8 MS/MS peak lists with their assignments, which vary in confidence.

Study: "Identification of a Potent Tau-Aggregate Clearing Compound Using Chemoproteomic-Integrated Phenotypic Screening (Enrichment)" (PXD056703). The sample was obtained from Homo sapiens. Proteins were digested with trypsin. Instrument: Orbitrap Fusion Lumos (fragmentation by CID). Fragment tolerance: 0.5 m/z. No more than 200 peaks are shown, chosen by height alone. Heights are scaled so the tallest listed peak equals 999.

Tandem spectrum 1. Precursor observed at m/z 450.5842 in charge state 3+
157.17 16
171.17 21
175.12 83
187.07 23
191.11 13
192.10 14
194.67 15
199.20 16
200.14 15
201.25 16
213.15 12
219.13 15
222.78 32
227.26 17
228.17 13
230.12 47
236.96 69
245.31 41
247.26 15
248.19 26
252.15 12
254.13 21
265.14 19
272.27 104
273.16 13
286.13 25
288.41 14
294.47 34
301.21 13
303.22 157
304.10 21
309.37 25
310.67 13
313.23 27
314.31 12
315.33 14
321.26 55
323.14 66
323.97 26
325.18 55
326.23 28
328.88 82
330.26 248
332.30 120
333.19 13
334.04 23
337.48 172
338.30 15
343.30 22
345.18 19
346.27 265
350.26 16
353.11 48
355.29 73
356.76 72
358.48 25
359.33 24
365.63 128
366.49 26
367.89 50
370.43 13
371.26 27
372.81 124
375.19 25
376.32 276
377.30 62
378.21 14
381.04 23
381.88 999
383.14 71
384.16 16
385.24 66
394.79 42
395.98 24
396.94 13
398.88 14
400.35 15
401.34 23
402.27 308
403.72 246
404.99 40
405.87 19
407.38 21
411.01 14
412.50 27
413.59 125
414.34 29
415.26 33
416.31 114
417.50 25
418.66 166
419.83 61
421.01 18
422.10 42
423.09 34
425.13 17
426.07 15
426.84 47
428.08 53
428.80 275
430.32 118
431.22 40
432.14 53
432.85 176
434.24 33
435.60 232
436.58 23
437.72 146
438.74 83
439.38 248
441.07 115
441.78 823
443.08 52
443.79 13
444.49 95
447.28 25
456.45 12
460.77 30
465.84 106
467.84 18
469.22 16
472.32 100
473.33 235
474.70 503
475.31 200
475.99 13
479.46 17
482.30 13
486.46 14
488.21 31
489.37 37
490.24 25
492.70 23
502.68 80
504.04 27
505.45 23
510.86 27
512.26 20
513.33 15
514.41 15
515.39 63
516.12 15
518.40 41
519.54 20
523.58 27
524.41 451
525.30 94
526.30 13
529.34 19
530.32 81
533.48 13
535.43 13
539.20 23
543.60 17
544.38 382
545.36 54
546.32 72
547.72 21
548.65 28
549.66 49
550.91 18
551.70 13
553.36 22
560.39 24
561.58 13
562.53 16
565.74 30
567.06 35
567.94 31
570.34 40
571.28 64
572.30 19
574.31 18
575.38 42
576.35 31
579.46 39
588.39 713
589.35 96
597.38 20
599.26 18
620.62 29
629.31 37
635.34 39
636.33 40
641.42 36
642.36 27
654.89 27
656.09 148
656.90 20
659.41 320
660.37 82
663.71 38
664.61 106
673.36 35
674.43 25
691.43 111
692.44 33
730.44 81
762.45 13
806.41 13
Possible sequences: {"K[+229.1629]DAFADAVQR": 0.90}
Protein's organism: Homo sapiens
Observed mass: 1348.731 Da
Ion assignments: 175.12 = y1, 303.22 = y2, 402.27 = y3, 659.41 = y6, 403.72 = y7++, 544.38 = b3, 691.43 = b4, 346.27 = b4++, 381.88 = b5++, 474.70 = b7++, 524.41 = b8++, 372.81 = b5-H2O++, 465.84 = b7-H2O++, 330.26 = y6++ or a1, 430.32 = b6-H2O++ or y8-H2O++, 439.38 = y8++ or b6++, 473.33 = y4 or b2, 588.39 = y5 or b9++, 545.36 = b3 iso1, 660.37 = y6 iso1, 692.44 = b4 iso1

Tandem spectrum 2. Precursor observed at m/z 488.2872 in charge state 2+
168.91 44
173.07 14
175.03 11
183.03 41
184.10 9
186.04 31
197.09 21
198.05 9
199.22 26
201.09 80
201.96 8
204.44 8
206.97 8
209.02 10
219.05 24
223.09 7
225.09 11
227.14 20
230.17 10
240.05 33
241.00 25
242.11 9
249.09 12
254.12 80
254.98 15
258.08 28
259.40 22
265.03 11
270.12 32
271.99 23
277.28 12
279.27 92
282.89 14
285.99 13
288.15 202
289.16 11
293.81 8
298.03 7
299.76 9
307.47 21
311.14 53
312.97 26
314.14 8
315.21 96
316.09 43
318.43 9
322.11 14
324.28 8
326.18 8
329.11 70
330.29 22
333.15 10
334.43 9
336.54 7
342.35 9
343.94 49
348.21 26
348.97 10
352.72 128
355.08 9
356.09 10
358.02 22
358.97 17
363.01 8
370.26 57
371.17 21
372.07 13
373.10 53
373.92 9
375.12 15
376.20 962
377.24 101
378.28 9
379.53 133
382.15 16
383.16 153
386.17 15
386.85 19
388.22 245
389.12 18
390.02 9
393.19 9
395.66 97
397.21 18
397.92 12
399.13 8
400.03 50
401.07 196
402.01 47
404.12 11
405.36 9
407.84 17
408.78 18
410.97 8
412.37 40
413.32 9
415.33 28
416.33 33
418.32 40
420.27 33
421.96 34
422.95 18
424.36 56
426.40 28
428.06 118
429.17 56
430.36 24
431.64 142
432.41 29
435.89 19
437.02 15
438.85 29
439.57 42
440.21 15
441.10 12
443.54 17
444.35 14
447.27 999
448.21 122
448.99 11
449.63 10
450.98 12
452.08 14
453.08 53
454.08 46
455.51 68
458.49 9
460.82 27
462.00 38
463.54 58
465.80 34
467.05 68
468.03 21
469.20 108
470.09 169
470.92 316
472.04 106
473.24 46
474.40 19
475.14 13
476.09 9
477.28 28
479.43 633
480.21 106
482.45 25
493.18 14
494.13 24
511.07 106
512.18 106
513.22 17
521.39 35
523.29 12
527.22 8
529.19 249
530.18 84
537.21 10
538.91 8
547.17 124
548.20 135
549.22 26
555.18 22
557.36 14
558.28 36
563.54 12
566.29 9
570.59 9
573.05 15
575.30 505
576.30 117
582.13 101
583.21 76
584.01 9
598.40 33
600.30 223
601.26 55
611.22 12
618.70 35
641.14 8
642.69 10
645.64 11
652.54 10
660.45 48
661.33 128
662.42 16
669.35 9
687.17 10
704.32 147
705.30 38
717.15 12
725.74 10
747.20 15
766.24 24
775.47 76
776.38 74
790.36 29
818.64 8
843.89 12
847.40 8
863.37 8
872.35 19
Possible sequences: {"LSAEQAK[+229.1629]": 0.99}
Observed mass: 974.560 Da
Ion assignments: 376.20 = y1, 447.27 = y2, 575.30 = y3, 704.32 = y4, 352.72 = y4++, 775.47 = y5, 388.22 = y5++, 431.64 = y6++, 201.09 = b2, 401.07 = b4, 529.19 = b5, 600.30 = b6, 558.28 = y3-NH3, 183.03 = b2-H2O, 254.12 = b3-H2O, 383.16 = b4-H2O, 512.18 = b5-NH3, 582.13 = b6-H2O, 479.43 = prec-H2O++, 377.24 = y1 iso1, 402.01 = b4 iso1, 448.21 = y2 iso1, 513.22 = b5-NH3 iso1, 530.18 = b5 iso1, 576.30 = y3 iso1, 601.26 = b6 iso1, 705.30 = y4 iso1

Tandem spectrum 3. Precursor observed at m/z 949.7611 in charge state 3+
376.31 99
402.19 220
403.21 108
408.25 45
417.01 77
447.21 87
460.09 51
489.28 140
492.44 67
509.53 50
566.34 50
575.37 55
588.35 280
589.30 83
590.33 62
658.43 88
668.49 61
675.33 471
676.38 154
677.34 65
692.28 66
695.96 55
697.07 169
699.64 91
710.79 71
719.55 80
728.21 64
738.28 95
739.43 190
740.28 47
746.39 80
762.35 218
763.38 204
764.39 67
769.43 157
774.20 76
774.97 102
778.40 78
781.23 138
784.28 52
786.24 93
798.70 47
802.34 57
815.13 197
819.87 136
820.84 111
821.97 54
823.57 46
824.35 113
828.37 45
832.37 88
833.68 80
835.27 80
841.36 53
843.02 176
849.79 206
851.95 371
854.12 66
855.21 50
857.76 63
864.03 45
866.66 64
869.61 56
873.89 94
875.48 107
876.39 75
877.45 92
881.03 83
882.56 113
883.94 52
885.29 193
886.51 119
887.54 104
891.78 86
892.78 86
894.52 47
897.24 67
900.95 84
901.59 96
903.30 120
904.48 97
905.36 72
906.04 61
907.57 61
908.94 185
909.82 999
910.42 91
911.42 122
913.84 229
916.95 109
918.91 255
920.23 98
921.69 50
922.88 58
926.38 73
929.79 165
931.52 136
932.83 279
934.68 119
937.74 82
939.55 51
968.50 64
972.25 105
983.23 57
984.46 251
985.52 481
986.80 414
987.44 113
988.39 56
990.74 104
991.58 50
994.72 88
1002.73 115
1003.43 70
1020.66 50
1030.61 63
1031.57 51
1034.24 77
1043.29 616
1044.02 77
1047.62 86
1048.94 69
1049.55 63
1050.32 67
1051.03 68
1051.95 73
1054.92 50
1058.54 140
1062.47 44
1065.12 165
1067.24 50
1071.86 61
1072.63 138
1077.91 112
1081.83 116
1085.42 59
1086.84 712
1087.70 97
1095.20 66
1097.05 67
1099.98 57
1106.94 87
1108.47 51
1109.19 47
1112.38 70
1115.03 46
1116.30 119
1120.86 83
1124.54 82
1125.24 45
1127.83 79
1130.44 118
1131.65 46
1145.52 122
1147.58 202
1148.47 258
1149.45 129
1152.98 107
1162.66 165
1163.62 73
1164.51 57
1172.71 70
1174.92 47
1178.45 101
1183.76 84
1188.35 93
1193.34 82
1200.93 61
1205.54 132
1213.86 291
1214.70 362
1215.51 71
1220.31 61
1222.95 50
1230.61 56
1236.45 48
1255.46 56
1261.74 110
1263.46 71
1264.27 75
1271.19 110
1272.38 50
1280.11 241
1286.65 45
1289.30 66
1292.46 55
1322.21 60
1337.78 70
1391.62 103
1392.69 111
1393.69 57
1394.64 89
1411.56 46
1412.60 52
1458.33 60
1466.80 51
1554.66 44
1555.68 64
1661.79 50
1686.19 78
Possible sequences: {"[+229.1629]-DETYFVYDEYEDGDLSSWINR with an M+2 precursor": 0.99}
Protein's organism: Homo sapiens
Observed mass: 2846.261 Da (M+2 peak)
Ion assignments: 402.19 = y3, 588.35 = y4, 675.33 = y5, 762.35 = y6, 875.48 = y7, 1047.62 = y9, 849.79 = y14++, 931.52 = y15++, 738.28 = b4, 984.46 = b6, 1147.58 = b7, 1391.62 = b9, 1554.66 = b10, 1145.52 = y10-NH3, 589.30 = y4 iso1, 676.38 = y5 iso1, 876.39 = y7 iso1, 1392.69 = b9 iso1

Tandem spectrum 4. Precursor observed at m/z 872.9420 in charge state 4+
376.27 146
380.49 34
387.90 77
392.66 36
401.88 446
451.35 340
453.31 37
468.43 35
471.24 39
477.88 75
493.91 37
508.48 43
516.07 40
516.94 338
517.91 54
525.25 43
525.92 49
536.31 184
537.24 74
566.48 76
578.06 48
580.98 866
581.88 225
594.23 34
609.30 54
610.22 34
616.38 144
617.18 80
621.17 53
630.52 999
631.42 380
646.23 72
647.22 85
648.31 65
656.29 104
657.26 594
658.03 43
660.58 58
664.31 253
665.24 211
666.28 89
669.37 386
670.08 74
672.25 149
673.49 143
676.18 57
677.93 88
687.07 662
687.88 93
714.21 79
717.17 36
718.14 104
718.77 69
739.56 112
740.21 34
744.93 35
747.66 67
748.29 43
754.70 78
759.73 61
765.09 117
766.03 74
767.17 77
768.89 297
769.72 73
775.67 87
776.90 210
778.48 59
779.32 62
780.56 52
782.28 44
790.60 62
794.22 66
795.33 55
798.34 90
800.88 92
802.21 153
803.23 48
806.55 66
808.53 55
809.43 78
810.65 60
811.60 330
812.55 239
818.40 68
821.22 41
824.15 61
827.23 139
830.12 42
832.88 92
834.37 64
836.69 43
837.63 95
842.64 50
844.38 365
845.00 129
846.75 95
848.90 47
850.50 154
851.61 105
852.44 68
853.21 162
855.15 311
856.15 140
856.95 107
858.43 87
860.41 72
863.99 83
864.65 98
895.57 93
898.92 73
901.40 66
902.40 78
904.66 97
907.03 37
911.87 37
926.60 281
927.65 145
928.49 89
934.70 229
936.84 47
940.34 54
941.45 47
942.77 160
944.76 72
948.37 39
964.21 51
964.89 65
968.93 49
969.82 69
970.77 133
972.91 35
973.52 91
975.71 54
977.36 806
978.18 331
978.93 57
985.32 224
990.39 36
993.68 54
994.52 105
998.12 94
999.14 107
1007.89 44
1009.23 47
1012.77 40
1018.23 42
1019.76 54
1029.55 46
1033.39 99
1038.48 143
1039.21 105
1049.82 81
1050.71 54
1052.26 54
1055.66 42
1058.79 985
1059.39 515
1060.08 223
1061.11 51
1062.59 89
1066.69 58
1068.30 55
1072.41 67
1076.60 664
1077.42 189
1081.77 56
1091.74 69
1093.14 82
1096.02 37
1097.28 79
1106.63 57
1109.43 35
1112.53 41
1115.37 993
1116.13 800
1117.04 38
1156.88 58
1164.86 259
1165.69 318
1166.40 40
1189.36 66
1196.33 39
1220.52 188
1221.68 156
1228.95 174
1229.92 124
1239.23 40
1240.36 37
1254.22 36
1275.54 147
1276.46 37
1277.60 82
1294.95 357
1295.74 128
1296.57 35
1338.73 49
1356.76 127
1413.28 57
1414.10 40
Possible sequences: {"[+229.1629]-SFGGSHVMQ[+0.9840]VIYTDDAGRPQTAYLQC[+57.0215]K[+229.1629]": 0.65, "[+229.1629]-SFGGSHVMQVIYTDDAGRPQTAYLQC[+57.0215]K[+229.1629] with an M+1 precursor": 0.10}
The extra dalton could be deamidation or an isotope peak.
Observed mass: 3487.739 Da
Ion assignments for the first candidate: 376.27 = y1, 536.31 = y2, 664.31 = y3, 1112.53 = y7, 669.37 = y9++, 811.60 = y12++, 926.60 = y14++, 977.36 = y15++, 1058.79 = y16++, 1115.37 = y17++, 1164.86 = y18++, 1294.95 = y20++, 401.88 = b6++, 901.40 = b7, 451.35 = b7++, 516.94 = b8++, 768.89 = b12++, 934.70 = b15++, 1076.60 = b18++, 994.52 = y6-NH3, 1356.76 = b23++ or b11-NH3, 537.24 = y2 iso1

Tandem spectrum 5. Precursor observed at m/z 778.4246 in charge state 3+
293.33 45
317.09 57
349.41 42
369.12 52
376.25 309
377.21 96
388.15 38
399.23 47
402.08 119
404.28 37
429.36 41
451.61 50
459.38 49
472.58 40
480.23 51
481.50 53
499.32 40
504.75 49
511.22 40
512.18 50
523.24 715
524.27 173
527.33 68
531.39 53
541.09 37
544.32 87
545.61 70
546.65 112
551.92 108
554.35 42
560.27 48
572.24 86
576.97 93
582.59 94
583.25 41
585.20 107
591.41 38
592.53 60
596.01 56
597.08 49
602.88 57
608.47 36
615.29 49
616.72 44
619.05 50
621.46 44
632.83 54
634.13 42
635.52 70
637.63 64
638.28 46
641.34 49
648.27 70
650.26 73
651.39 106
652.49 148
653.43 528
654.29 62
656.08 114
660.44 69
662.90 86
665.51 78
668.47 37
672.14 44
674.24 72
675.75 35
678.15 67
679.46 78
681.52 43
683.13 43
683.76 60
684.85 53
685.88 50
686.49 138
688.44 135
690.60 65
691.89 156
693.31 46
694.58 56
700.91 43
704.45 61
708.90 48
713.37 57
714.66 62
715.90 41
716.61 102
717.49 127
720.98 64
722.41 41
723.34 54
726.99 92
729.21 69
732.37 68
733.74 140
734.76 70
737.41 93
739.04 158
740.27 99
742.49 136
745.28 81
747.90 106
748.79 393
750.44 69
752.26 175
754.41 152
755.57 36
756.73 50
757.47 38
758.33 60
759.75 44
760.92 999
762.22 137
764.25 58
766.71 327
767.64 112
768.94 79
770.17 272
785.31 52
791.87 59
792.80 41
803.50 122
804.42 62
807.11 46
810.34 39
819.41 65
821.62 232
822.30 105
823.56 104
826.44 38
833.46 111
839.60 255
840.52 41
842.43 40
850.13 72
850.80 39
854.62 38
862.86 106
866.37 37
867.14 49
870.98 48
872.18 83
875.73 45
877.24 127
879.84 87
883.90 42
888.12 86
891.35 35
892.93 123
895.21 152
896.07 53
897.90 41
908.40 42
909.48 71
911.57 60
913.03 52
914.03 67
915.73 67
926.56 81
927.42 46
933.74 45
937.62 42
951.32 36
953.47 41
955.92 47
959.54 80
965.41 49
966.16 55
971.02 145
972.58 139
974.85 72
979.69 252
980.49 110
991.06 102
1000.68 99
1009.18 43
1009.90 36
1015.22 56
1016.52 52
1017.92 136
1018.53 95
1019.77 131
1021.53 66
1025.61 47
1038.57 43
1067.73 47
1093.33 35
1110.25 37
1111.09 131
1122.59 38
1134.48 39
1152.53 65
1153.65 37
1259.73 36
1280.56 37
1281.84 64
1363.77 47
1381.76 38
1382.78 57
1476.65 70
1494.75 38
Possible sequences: {"EAVSSAFFSLLQTLSTQFK[+229.1629]": 0.99}
Protein's organism: Homo sapiens
Observed mass: 2332.252 Da
Ion assignments: 376.25 = y1, 523.24 = y2, 651.39 = y3, 752.26 = y4, 839.60 = y5, 821.62 = y12++, 895.21 = y13++, 1017.92 = y16++, 926.56 = b9, 1152.53 = b11, 576.97 = b11++, 1280.56 = b12, 979.69 = b18++, 739.04 = b14-H2O++ or y11-H2O++, 747.90 = y11++ or b14++, 822.30 = y5-NH3 or b8-NH3, 377.21 = y1 iso1, 524.27 = y2 iso1, 840.52 = y5 iso1, 927.42 = b9 iso1, 1153.65 = b11 iso1

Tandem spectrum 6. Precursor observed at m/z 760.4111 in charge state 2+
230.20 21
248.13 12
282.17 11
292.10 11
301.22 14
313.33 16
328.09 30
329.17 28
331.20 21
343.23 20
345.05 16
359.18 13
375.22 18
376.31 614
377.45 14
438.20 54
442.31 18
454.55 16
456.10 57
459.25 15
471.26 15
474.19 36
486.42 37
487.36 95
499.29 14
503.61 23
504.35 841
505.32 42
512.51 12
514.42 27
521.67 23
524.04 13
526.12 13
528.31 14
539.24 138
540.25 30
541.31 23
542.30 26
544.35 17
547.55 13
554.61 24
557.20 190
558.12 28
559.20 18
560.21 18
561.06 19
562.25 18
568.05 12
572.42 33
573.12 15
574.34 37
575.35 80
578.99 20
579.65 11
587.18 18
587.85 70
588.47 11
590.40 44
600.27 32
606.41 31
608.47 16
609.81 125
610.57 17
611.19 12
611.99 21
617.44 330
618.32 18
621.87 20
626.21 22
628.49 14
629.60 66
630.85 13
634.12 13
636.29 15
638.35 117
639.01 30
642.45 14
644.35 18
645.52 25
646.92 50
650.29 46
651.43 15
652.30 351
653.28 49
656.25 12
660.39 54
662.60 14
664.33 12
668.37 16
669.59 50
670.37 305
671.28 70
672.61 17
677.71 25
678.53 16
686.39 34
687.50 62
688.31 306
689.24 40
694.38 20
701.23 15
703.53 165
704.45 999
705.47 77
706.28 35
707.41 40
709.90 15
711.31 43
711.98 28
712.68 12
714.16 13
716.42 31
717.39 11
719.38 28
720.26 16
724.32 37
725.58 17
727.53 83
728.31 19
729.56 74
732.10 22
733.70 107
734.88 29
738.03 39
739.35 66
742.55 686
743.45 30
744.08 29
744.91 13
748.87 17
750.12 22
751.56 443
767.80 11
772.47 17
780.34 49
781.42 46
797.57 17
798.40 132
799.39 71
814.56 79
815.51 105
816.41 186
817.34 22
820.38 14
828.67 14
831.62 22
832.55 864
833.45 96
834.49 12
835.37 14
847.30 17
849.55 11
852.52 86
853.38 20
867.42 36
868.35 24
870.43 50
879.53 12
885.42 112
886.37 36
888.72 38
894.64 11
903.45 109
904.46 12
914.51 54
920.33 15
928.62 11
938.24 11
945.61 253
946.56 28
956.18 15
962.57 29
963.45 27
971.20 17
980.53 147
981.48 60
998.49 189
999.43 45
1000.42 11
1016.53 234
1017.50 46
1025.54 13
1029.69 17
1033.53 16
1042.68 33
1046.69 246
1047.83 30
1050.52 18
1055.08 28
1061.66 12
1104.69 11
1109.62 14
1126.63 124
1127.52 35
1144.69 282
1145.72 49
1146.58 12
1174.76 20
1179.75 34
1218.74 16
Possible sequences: {"EDTQTLQSLQK[+229.1629]": 0.99}
Protein's organism: Homo sapiens
Observed mass: 1518.808 Da
Ion assignments: 376.31 = y1, 504.35 = y2, 617.44 = y3, 704.45 = y4, 832.55 = y5, 945.61 = y6, 1046.69 = y7, 1174.76 = y8, 638.35 = y9++, 474.19 = b4, 575.35 = b5, 688.31 = b6, 816.41 = b7, 903.45 = b8, 1016.53 = b9, 1144.69 = b10, 487.36 = y2-NH3, 814.56 = y5-H2O, 815.51 = y5-NH3, 328.09 = b3-H2O, 557.20 = b5-H2O, 670.37 = b6-H2O, 798.40 = b7-H2O, 885.42 = b8-H2O, 998.49 = b9-H2O, 1126.63 = b10-H2O, 751.56 = prec-H2O++, 377.45 = y1 iso1, 505.32 = y2 iso1, 558.12 = b5-H2O iso1, 618.32 = y3 iso1, 689.24 = b6 iso1, 705.47 = y4 iso1, 817.34 = b7 iso1, 833.45 = y5 iso1, 904.46 = b8 iso1, 946.56 = y6 iso1, 1017.50 = b9 iso1, 1047.83 = y7 iso1, 1145.72 = b10 iso1

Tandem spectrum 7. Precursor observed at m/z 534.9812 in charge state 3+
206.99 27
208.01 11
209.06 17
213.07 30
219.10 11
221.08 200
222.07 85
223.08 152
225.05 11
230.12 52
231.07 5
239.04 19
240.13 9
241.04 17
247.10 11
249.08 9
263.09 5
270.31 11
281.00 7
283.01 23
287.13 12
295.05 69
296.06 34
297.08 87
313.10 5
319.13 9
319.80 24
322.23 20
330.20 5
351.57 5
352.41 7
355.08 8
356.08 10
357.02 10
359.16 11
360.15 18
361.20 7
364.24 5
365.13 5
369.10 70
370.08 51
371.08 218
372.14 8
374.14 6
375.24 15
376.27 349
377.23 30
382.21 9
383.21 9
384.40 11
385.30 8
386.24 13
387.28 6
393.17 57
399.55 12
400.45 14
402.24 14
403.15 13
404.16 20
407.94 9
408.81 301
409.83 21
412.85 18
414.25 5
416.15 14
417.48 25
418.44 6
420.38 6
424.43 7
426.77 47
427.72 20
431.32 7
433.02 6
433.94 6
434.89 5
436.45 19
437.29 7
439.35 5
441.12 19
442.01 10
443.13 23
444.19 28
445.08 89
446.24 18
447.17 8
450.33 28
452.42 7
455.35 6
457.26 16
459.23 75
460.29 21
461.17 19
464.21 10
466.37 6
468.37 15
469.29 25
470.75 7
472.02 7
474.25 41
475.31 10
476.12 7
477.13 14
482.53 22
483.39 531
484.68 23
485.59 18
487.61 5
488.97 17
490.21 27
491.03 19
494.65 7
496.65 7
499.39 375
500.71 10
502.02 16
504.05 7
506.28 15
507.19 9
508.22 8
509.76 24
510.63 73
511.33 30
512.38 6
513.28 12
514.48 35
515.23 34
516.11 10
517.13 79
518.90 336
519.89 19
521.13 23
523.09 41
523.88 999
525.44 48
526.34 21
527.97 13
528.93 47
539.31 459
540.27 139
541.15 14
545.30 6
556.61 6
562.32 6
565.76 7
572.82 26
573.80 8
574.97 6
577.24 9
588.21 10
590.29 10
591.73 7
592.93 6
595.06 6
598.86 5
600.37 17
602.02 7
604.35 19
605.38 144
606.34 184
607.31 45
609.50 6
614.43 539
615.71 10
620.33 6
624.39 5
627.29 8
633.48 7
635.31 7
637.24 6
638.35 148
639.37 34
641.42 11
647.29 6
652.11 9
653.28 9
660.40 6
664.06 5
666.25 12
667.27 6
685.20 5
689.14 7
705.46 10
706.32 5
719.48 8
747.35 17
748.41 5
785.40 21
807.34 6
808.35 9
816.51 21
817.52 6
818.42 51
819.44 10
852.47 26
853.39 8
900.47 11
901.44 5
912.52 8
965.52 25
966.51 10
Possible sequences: {"K[+229.1629]TFPDFVYK[+229.1629]": 0.90}
Protein's organism: Homo sapiens
Observed mass: 1601.922 Da
Ion assignments: 376.27 = y1, 539.31 = y2, 638.35 = y3, 785.40 = y4, 393.17 = y4++, 499.39 = y6++, 572.82 = y7++, 459.23 = b2, 606.34 = b3, 818.42 = b5, 965.52 = b6, 483.39 = b6++, 614.43 = b8++, 221.08 = b2-H2O++, 523.88 = b7-H2O++, 605.38 = b8-H2O++, 377.23 = y1 iso1, 460.29 = b2 iso1, 540.27 = y2 iso1, 607.31 = b3 iso1, 639.37 = y3 iso1, 819.44 = b5 iso1, 966.51 = b6 iso1

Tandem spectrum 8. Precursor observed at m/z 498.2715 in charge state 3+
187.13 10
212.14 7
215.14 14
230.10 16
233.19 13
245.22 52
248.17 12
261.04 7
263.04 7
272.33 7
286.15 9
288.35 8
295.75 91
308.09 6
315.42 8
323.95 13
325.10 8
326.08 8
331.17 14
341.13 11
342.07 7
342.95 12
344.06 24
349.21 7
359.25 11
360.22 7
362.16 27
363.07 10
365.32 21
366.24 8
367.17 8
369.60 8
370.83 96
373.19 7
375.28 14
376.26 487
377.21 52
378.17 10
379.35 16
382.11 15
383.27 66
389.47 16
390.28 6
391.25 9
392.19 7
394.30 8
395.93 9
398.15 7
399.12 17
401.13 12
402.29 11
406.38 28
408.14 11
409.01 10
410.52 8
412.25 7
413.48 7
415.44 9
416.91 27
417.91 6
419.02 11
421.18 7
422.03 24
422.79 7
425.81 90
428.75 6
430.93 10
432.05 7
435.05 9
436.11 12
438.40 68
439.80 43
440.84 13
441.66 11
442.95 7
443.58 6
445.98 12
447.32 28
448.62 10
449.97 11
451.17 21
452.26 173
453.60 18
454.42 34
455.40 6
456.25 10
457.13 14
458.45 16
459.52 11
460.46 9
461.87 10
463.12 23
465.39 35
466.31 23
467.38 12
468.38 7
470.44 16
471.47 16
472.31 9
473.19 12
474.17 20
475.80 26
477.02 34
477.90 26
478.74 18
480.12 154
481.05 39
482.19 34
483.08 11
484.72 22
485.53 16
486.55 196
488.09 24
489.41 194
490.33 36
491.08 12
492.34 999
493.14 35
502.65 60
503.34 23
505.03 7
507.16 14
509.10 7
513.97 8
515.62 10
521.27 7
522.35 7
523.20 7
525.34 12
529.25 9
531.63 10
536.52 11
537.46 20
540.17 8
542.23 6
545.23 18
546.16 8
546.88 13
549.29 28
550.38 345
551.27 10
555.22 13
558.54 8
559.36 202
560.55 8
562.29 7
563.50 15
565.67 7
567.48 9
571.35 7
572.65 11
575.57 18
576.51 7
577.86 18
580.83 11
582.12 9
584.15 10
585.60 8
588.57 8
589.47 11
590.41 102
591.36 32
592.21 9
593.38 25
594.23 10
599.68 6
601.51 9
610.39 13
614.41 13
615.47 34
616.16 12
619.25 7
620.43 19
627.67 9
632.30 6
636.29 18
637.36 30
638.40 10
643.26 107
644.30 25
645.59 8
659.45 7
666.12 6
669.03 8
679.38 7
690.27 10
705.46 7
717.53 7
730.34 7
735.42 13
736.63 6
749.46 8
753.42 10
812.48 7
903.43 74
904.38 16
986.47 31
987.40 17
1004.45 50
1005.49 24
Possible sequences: {"NPNGPYPYTLK[+229.1629]": 0.99}
Protein's organism: Homo sapiens
Observed mass: 1491.793 Da
Ion assignments: 376.26 = y1, 489.41 = y2, 245.22 = y2++, 590.41 = y3, 295.75 = y3++, 425.81 = y5++, 383.27 = b4, 480.12 = b5, 643.26 = b6, 370.83 = b7++, 903.43 = b8, 452.26 = b8++, 1004.45 = b9, 559.36 = b10++, 986.47 = b9-H2O, 550.38 = b10-H2O++, 492.34 = prec-H2O+++, 481.05 = b5 iso1, 490.33 = y2 iso1, 591.36 = y3 iso1, 644.30 = b6 iso1, 904.38 = b8 iso1, 987.40 = b9-H2O iso1, 1005.49 = b9 iso1